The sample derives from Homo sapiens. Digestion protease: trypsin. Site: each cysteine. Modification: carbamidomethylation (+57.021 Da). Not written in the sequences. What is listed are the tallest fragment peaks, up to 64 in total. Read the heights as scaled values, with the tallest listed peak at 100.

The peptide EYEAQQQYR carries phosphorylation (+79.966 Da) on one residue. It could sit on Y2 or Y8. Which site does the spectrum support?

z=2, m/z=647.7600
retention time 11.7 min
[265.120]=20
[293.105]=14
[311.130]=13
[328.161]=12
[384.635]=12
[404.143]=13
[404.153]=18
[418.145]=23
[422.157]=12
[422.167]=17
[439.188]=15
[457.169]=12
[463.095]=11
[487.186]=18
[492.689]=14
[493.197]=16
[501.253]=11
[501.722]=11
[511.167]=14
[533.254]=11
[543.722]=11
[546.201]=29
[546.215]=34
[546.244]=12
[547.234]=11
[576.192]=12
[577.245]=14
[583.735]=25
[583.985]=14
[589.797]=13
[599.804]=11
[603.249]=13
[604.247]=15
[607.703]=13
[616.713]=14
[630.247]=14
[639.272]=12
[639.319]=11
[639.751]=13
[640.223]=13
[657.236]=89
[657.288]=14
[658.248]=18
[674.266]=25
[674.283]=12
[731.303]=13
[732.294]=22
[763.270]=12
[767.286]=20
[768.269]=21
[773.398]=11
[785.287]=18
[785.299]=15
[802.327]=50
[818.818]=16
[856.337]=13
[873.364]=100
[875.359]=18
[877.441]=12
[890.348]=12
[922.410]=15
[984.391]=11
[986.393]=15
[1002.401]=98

Evidence: y5 at 802.327, y6 at 873.364 and y7 at 1002.401. Fits Y8. Does not fit Y2. The peptide is EYEAQQQY(ph)R, with the modification on Y8.

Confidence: near certain, 99%
Fragment ions: 418.145 -> y2, 546.201 -> y3, 674.266 -> y4, 802.327 -> y5, 873.364 -> y6, 1002.401 -> y7, 422.157 -> b3, 493.197 -> b4, 657.236 -> y4-NH3, 785.299 -> y5-NH3, 856.337 -> y6-NH3, 984.391 -> y7-H2O, 404.143 -> b3-H2O, 603.249 -> b5-H2O, 731.303 -> b6-H2O, 732.294 -> b6-NH3, 265.120 -> a2, 328.161 -> AQQ internal